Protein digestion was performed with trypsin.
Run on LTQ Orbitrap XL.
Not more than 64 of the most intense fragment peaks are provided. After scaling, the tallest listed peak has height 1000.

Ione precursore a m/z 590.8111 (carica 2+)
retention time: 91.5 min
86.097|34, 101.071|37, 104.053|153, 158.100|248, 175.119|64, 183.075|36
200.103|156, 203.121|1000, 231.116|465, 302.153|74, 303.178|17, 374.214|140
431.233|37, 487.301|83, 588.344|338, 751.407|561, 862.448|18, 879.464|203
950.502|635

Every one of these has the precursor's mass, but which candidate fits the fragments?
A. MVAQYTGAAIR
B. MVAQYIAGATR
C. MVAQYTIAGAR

Final answer: C, MVAQYTIAGAR. The matched b and y ions number 8 for A, 7 for B and 10 for C.

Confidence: 99%
Identified fragments: immonium L/I 86.097 | immonium Q 101.071 | immonium M 104.053 | y1 175.119 | int AQ 200.103 | a2 203.121 | b2 231.116 | b3 302.153 | y3 303.178 | y4 374.214 | y8-H2O++ 431.233 | y5 487.301 | y6 588.344 | y7 751.407 | y8-NH3 862.448 | y8 879.464 | y9 950.502